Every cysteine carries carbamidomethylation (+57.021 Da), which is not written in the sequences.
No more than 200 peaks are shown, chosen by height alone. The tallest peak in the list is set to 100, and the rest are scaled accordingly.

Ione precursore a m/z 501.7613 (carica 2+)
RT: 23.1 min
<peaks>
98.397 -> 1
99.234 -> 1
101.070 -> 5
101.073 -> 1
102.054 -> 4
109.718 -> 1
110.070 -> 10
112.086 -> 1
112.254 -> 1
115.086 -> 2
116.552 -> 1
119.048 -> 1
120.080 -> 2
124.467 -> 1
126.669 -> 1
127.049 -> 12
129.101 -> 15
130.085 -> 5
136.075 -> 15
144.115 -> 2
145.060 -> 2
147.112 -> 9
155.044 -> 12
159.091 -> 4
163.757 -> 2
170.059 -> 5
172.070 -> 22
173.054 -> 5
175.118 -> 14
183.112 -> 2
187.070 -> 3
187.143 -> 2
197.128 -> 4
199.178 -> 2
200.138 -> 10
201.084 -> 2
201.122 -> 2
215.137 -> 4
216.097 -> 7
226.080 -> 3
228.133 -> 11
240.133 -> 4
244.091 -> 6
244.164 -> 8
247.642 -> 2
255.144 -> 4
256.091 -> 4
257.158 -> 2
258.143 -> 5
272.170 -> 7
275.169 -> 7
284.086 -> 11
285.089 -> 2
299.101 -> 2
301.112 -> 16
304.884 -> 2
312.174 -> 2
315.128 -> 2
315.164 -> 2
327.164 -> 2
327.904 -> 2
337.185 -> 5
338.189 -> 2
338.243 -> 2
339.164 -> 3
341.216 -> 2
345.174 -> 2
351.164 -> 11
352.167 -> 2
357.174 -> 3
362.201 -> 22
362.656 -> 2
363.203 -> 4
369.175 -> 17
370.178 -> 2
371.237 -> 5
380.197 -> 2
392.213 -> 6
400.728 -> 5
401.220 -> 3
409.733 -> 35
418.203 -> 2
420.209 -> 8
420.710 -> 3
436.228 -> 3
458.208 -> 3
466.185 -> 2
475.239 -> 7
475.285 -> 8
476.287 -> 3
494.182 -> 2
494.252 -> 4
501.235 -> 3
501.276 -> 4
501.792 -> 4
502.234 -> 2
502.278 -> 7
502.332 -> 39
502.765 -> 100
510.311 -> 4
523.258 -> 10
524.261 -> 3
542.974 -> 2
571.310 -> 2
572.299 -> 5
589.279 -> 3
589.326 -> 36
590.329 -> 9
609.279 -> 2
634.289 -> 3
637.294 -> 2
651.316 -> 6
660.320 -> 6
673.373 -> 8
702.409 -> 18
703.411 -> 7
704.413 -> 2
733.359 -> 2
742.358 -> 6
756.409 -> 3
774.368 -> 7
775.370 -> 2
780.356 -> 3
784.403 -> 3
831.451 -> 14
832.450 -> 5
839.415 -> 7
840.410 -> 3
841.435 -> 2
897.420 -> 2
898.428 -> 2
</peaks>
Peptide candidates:
#1 GNEINLSQK	99%
Modifications: none; Chemical formula: C41H71N13O16; Calculated mass: 1001.5142 Da; Intensity explained: 32%; Cleavages seen: 7 of 8; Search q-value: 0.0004
Annotated peaks:
- 101.07: imm Q
- 102.05: imm E
- 129.10: y1-18
- 130.09: y1-17
- 147.11: y1
- 155.04: b2-17
- 172.07: b2
- 257.16: y2-18
- 258.14: y2-17
- 275.17: y2
- 284.09: b3-17
- 285.09: b3-17+i
- 301.11: b3
- 315.16: internal NLS
- 339.16: internal NEI-18
- 341.22: internal INL
- 345.17: y3-17
- 357.17: internal NEI
- 362.20: y3
- 363.20: y3+i
- 475.29: y4
- 476.29: y4+i
- 571.31: y5-18
- 572.30: y5-17
- 589.33: y5
- 590.33: y5+i
- 702.41: y6
- 703.41: y6+i
- 704.41: y6+2i
- 831.45: y7
- 832.45: y7+i

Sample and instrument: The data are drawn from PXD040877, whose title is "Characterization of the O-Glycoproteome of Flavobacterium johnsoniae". Sample: Flavobacterium johnsoniae UW101. Protease for the digest: trypsin. Data acquired on Orbitrap Fusion Lumos.